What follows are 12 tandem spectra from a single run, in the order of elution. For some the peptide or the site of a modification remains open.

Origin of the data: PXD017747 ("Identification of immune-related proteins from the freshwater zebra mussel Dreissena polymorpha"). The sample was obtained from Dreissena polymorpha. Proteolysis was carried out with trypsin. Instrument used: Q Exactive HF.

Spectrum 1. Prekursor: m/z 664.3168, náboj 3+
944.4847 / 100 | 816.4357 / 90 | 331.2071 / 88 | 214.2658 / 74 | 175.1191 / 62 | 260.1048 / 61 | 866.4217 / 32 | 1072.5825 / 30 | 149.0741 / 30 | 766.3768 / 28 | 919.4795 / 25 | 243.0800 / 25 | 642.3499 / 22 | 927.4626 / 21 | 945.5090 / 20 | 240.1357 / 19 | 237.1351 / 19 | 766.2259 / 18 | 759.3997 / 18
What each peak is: 175.1191 y1, 243.0800 b2-17, 260.1048 b2, 331.2071 y3, 759.3997 y7, 766.3768 y14(2+), 816.4357 y8, 866.4217 y16(2+), 927.4626 y9-17, 944.4847 y9, 1072.5825 y10
Sequences that fit:
1) MQAEMEAQKQGGKQN[+0.9840]GVR (prob. 0.90)

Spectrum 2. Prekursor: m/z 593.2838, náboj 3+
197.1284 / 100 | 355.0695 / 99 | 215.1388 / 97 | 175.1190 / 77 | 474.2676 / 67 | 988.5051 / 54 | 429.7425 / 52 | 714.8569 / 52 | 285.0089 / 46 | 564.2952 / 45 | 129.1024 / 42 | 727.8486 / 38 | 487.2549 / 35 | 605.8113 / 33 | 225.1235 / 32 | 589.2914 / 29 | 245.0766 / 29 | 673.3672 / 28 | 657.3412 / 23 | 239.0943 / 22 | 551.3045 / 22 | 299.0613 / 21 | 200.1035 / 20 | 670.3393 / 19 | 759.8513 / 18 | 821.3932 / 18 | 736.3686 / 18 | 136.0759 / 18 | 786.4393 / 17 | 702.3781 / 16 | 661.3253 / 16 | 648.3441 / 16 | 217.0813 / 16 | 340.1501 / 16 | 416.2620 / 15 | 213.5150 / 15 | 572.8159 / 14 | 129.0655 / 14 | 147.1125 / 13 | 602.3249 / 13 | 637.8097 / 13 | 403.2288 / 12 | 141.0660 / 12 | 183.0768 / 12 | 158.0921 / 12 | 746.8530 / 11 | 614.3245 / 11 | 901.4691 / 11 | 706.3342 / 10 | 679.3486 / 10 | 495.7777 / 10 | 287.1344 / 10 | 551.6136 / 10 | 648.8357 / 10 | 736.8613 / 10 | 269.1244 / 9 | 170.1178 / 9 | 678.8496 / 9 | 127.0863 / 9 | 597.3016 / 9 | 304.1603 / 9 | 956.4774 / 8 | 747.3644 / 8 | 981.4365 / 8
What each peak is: none
Sequences that fit: no reliable match

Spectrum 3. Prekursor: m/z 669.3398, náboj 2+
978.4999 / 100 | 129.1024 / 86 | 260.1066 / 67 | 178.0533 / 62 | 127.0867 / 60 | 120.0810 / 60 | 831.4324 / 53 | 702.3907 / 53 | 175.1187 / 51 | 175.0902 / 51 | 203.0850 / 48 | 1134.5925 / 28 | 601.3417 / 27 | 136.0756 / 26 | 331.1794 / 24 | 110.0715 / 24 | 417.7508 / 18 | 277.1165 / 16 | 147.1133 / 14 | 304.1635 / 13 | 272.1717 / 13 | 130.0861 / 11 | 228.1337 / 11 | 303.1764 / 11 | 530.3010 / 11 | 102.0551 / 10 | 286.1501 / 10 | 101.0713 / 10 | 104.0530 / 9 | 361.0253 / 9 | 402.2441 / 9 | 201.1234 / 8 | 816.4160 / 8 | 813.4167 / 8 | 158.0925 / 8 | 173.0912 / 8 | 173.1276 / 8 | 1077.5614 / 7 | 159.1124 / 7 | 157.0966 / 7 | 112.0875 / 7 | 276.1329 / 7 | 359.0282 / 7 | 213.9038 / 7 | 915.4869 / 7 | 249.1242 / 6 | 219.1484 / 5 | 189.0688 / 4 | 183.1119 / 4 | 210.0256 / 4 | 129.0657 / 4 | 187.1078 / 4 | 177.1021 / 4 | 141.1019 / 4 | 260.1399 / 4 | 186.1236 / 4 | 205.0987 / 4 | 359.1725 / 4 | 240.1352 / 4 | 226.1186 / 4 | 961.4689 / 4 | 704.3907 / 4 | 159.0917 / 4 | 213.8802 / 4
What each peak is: 101.0713 imm. Q, 102.0551 imm. E, 104.0530 imm. M, 112.0875 imm. R-17, 120.0810 imm. F, 129.1024 int. GV-28, 157.0966 int. GV, 158.0925 y1-17, 173.0912 int. TA, 175.0902 a2, 175.1187 y1, 189.0688 int. MG, 203.0850 b2, 228.1337 int. QV, 249.1242 int. FE-28, 260.1066 b3, 277.1165 int. FE, 286.1501 y2-17, 303.1764 y2, 304.1635 int. GVF, 331.1794 a4, 359.1725 b4, 402.2441 y3, 530.3010 y4, 601.3417 y5, 702.3907 y6, 813.4167 y7-18, 831.4324 y7, 961.4689 y8-17, 978.4999 y8, 1077.5614 y9, 1134.5925 y10
Sequences that fit:
1) AMGVFETAQVQR picked at isotope +1 (prob. 0.99)

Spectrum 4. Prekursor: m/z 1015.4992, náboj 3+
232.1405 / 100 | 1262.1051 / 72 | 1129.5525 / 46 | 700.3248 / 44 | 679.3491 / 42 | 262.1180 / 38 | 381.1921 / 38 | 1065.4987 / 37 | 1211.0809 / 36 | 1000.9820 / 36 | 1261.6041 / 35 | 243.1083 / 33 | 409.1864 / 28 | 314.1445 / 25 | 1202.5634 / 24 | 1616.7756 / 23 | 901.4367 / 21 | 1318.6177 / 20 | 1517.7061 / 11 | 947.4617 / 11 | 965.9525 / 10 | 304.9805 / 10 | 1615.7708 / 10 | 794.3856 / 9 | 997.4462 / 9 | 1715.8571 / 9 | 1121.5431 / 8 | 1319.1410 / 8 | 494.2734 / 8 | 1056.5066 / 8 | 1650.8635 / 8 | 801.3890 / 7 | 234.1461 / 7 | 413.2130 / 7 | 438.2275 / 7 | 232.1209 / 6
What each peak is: 232.1405 y2, 262.1180 b3, 381.1921 a4, 409.1864 b4, 679.3491 y12(2+), 794.3856 y7, 801.3890 y14(2+), 901.4367 y16(2+), 1000.9820 y18(2+), 1056.5066 y19-18(2+), 1065.4987 y19(2+), 1129.5525 y20(2+), 1202.5634 y21-17(2+), 1211.0809 y21(2+), 1261.6041 y22(2+), 1262.1051 y22(2+) M+1
Sequences that fit:
1) GFGFITYKEAQSIEDAQAHRPHNVDGR picked at isotope +1 (prob. 0.90)

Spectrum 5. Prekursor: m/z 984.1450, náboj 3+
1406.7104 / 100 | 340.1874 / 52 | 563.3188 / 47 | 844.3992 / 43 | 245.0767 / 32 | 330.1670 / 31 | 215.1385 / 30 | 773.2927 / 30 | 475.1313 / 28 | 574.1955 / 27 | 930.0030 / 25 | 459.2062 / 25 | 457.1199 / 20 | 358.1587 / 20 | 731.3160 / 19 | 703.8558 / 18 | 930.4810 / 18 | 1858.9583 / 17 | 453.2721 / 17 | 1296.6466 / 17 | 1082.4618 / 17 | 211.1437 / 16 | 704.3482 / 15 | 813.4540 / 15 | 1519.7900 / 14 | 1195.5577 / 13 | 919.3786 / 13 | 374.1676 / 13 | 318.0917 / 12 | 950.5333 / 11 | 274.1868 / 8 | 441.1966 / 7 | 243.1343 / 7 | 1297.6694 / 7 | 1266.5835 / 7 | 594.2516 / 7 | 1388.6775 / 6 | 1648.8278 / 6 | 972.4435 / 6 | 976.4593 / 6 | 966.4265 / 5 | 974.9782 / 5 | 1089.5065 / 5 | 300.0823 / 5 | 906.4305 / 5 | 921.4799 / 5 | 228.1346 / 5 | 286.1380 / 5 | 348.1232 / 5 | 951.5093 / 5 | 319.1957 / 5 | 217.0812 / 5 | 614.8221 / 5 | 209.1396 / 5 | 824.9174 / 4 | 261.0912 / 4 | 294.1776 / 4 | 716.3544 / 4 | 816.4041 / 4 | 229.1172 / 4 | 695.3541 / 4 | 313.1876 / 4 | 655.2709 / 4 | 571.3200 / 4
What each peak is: 211.1437 int. PI, 215.1385 b2, 217.0812 int. DE-28, 229.1172 int. LD, 243.1343 int. EL, 245.0767 int. DE, 261.0912 int. ME, 286.1380 int. LGD, 319.1957 y3, 330.1670 b3, 340.1874 int. EPI, 348.1232 int. SME, 358.1587 int. LDE, 441.1966 b4-18, 453.2721 int. PIEI, 459.2062 b4, 563.3188 y5, 594.2516 int. PETEH, 695.3541 y12-17(2+), 703.8558 y12(2+), 813.4540 y7, 816.4041 y14-17(2+), 824.9174 y14(2+), 921.4799 y16-17(2+), 930.0030 y16(2+), 950.5333 y8, 1388.6775 y12-18, 1406.7104 y12, 1519.7900 y13, 1648.8278 y14, 1858.9583 y16
Sequences that fit:
1) TLDELGDSMEPIEIPETEHHLPFTAK picked at isotope +1 (prob. 0.90)

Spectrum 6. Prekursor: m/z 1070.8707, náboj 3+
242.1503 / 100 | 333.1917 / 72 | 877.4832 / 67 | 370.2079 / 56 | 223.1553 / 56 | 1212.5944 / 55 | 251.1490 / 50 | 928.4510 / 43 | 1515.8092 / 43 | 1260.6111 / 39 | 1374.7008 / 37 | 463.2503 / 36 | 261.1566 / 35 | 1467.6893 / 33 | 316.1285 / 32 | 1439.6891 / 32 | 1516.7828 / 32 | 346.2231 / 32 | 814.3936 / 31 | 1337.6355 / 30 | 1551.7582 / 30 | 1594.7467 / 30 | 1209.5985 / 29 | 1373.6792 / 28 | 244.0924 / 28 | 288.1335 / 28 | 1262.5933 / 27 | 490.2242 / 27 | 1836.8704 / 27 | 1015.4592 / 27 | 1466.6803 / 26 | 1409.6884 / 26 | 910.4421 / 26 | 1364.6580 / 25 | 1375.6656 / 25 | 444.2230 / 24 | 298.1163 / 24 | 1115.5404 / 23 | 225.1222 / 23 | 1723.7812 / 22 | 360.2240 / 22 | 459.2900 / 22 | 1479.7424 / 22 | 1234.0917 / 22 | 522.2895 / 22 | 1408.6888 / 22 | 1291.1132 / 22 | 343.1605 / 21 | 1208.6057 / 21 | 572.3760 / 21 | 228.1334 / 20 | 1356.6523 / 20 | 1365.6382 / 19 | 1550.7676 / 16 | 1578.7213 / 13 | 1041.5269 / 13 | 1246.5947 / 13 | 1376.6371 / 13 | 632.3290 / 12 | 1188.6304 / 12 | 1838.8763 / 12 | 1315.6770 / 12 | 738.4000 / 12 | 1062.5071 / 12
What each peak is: 225.1222 b2-17, 242.1503 b2, 333.1917 y2, 370.2079 b3, 444.2230 y3-18, 632.3290 y5, 910.4421 y14-17(2+), 928.4510 b15-17(2+), 1208.6057 y9, 1209.5985 y9 M+1, 1260.6111 b10, 1337.6355 y10, 1356.6523 b11-17, 1373.6792 b11, 1374.7008 b22(2+), 1466.6803 y11, 1467.6893 y11 M+1, 1594.7467 y12, 1723.7812 y13, 1836.8704 y14
Sequences that fit:
1) LQQLFNHTMFILEQEEYQREGIEWK picked at isotope +1 (prob. 0.85)
2) something else (prob. 0.15)

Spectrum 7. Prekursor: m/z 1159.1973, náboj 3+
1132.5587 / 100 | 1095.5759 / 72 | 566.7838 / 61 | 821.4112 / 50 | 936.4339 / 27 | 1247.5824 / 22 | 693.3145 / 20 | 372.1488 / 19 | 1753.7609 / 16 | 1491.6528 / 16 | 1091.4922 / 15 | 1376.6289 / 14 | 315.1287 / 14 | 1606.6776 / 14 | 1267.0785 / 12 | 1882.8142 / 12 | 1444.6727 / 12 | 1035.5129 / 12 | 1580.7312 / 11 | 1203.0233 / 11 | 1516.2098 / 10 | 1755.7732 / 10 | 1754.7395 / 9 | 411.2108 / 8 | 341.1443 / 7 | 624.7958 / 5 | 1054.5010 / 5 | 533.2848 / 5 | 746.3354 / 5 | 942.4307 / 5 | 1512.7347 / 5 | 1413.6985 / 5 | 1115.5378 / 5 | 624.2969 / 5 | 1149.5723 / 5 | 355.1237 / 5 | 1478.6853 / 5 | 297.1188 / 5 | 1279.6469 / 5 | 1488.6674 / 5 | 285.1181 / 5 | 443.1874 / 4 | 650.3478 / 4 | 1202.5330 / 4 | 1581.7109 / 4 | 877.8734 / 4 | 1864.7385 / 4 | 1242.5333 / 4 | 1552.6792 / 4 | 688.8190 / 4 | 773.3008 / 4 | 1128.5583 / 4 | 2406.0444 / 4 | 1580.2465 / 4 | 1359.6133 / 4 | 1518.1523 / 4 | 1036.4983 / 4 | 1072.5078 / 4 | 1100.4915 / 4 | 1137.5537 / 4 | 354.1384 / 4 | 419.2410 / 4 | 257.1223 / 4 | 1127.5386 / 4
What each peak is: 257.1223 int. AQG, 297.1188 b3-18, 315.1287 b3, 354.1384 b4-18, 355.1237 b4-17, 372.1488 b4, 411.2108 y6(2+), 419.2410 y3, 443.1874 b5, 533.2848 y4, 566.7838 y9(2+), 624.2969 y10(2+), 624.7958 y10(2+) M+1, 688.8190 y11(2+), 693.3145 y5, 746.3354 y12(2+), 821.4112 y6, 936.4339 y7, 942.4307 b12, 1035.5129 y8, 1091.4922 y18-18(2+), 1100.4915 y18(2+), 1115.5378 y9-17, 1127.5386 b14, 1132.5587 y9, 1202.5330 y20(2+), 1247.5824 y10, 1359.6133 y11-17, 1376.6289 y11, 1478.6853 b17, 1491.6528 y12, 1516.2098 y28(2+), 1580.2465 y30(2+), 1606.6776 y13, 1753.7609 y14, 1882.8142 y15
Sequences that fit:
1) DAQGAGSGGGALKGFGFIEFDDEDPVDKC[+57.0215]NLMR picked at isotope +2 (prob. 0.99)

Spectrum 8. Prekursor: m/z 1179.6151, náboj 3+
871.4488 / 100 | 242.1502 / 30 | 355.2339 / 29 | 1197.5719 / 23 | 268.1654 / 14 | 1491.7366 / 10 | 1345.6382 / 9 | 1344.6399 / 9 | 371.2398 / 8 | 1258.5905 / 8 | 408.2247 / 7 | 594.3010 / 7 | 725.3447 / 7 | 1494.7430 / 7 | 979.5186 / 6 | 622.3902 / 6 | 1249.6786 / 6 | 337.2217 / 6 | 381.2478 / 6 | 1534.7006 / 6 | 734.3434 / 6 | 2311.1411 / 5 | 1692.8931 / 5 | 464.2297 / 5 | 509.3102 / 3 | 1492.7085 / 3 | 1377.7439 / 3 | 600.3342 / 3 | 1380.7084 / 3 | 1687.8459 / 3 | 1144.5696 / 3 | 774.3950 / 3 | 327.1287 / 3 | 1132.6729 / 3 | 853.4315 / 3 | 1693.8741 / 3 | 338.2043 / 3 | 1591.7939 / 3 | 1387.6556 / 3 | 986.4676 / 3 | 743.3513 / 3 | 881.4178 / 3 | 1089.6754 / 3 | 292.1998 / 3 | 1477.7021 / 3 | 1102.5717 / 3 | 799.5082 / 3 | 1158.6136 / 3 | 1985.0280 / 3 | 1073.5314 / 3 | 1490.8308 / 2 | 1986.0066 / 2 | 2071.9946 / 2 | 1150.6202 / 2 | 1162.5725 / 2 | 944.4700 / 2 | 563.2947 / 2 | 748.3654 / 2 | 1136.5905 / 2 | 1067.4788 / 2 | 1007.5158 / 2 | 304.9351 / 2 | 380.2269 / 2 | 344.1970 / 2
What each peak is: 242.1502 b2, 268.1654 int. PVA, 327.1287 int. DNP, 337.2217 b3-18, 338.2043 b3-17, 344.1970 int. PVF, 355.2339 b3, 381.2478 int. IPVA, 408.2247 int. PPNV, 464.2297 y3, 509.3102 int. PVAIQ, 563.2947 y4, 594.3010 int. PPNVW, 622.3902 b6, 725.3447 int. PPNVWM, 774.3950 y6, 871.4488 y7, 986.4676 y8, 1136.5905 y30(3+), 1197.5719 y10, 1344.6399 y11, 1345.6382 y11 M+1, 1687.8459 y14
Sequences that fit:
1) QLIPVAIQLNQDKGTDNPVFFPNDPPNVWMK picked at isotope +1 (prob. 0.60)
2) QLIPVAIQLN[+0.9840]QDKGTDNPVFFPNDPPNVWMK (prob. 0.10)
3) QLIPVAIQLNQDKGTDN[+0.9840]PVFFPNDPPNVWMK (prob. 0.10)
4) something else (prob. 0.20)

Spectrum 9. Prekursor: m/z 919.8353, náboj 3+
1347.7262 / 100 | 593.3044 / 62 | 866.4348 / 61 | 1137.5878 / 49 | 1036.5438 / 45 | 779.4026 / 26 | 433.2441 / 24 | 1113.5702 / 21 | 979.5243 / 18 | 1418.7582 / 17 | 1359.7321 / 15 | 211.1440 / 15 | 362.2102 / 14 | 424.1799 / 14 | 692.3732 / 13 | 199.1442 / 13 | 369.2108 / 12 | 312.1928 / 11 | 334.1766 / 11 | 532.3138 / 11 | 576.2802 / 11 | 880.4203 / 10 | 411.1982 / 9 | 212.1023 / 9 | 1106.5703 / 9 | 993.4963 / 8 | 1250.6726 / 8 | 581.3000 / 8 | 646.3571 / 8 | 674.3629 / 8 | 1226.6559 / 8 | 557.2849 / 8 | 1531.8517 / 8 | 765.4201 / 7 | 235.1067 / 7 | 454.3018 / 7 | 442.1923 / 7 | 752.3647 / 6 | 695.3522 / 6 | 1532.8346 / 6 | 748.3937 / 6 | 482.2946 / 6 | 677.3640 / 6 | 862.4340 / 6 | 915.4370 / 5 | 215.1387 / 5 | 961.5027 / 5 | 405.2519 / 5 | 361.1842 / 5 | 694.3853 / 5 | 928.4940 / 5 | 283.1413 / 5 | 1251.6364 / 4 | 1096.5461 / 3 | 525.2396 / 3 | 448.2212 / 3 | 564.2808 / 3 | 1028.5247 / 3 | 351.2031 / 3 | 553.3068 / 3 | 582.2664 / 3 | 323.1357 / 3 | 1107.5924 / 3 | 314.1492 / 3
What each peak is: 199.1442 b2, 211.1440 int. PI, 212.1023 int. NP, 215.1387 int. IT, 235.1067 int. YA, 283.1413 int. PNA, 312.1928 int. PIT, 334.1766 int. VYA, 362.2102 b3, 369.2108 int. PITG, 405.2519 a4, 411.1982 int. PNAQ, 433.2441 b4, 448.2212 int. YAVN, 482.2946 int. PITGI, 532.3138 b5, 576.2802 y5-17, 593.3044 y5, 646.3571 b6, 674.3629 y13(2+), 692.3732 y6, 779.4026 y7, 866.4348 y8, 928.4940 b9, 961.5027 y9-18, 979.5243 y9, 1036.5438 y10, 1096.5461 b11-17, 1113.5702 b11, 1137.5878 y11, 1226.6559 b12, 1250.6726 y12, 1347.7262 y13, 1418.7582 y14, 1531.8517 y15
Sequences that fit:
1) VVYAVNPNAQGLLAPITGISSVPSFSR (prob. 0.75)
2) something else (prob. 0.25)

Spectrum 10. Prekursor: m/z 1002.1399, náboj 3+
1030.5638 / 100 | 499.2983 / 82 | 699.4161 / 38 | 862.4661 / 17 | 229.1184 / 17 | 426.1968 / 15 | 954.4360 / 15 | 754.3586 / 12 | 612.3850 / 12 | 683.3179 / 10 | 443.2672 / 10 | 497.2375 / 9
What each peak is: 229.1184 int. LD, 426.1968 int. PVND, 497.2375 b5, 499.2983 y4, 612.3850 y5, 683.3179 b6, 699.4161 y6, 754.3586 b7, 954.4360 b9, 1030.5638 y9
Sequences that fit:
1) APVNDWAAEMESLDIDTDPAYSLPINR picked at isotope +1 (prob. 0.90)

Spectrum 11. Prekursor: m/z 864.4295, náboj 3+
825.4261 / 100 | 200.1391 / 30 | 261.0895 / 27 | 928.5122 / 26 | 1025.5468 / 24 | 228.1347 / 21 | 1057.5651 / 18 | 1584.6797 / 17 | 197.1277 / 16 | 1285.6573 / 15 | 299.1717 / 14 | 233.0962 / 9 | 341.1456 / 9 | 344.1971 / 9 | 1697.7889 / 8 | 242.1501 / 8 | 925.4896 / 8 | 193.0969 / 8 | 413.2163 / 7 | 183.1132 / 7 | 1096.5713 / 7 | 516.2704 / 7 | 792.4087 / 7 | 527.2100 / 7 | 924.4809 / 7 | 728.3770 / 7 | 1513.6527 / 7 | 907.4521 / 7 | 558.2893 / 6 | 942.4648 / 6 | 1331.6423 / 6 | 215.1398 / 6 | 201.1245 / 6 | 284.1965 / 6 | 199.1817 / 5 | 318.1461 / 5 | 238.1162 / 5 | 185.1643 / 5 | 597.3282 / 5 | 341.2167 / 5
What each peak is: 233.0962 a2, 261.0895 b2, 284.1965 int. LLG, 318.1461 int. PGY, 341.1456 int. PNE, 413.2163 y7(2+), 527.2100 int. PNEAD, 728.3770 y6, 825.4261 y7, 907.4521 y8-17, 924.4809 y8, 925.4896 y8 M+1, 1025.5468 y9, 1096.5713 y10
Sequences that fit:
1) EMLPNEADFLLGYATVPGYVSFR picked at isotope +2 (prob. 0.85)
2) something else (prob. 0.15)

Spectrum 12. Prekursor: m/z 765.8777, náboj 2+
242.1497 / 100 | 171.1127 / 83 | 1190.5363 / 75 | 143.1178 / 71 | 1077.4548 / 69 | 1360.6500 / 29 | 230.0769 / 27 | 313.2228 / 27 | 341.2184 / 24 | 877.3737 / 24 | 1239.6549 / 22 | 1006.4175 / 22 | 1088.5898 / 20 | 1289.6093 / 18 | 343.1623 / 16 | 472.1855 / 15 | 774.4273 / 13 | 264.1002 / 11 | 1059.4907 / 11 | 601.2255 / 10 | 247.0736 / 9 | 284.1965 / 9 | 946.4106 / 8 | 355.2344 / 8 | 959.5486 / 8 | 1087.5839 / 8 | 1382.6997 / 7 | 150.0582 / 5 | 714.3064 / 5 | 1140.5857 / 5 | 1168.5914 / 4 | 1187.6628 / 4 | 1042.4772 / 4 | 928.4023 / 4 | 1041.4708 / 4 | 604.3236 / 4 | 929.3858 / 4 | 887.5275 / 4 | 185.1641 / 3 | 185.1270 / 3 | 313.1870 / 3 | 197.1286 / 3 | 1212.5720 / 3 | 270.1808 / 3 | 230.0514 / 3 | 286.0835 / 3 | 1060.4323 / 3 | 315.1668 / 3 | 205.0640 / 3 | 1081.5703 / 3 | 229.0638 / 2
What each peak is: 143.1178 a2, 150.0582 y1, 171.1127 b2, 185.1270 int. IA, 242.1497 b3, 247.0736 y2-17, 264.1002 y2, 270.1808 int. VAV, 284.1965 int. AVI, 313.2228 a4, 341.2184 b4, 355.2344 int. AVIA, 601.2255 y5, 714.3064 y6, 877.3737 y7, 1006.4175 y8, 1060.4323 y9-17, 1077.4548 y9, 1140.5857 a11, 1168.5914 b11, 1190.5363 y10, 1289.6093 y11, 1360.6500 y12
Sequences that fit:
1) AVAVIAEYLESVNM and a sodium ion in place of a proton (+21.982 Da), position not fixed by the fragments (prob. 0.90)